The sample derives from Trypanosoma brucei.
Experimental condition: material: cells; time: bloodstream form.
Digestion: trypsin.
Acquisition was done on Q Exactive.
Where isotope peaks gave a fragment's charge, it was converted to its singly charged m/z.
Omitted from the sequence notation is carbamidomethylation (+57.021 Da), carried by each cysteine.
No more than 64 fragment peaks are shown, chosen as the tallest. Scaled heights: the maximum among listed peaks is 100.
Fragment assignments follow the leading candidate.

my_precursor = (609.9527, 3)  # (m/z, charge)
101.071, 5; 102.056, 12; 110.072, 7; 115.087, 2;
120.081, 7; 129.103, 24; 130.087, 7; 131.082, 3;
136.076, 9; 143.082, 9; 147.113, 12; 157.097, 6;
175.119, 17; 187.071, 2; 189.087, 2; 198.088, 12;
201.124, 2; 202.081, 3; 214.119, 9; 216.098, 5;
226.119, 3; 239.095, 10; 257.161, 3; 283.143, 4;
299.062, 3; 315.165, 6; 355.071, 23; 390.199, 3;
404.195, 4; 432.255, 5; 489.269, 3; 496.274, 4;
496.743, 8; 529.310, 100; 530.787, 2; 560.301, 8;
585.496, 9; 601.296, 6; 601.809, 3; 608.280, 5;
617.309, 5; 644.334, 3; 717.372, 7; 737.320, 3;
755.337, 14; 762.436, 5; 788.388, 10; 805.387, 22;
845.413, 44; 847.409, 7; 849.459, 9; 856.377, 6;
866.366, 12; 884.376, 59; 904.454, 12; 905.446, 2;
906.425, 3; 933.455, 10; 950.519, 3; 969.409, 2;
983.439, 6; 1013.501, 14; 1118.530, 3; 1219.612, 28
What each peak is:
  175.119 y1
  432.255 y4
  529.310 y5
  644.334 y6
  788.388 y8
  845.413 y9
  187.071 b2
  755.337 b7
  884.376 b8
  983.439 b9
  608.280 b6-H2O
  737.320 b7-H2O
  866.366 b8-H2O
  102.056 a1
  856.377 a8
  129.103 int(VG-CO)
  157.097 int(VG)
  202.081 int(GGS)
  214.119 int(VGG)
Potential peptides:
1) EGPRGEEEVGGSDPSVAR (prob. 99%)
Elemental formula: C73H118N24O31; Theoretical neutral mass: 1826.8395 Da; Mass error: -1.8 ppm; Explained intensity: 52%; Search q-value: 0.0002; Species: Trypanosoma brucei; Residues the ladder does not order: E1-G2, P3-E7, G11-S12, S15-A17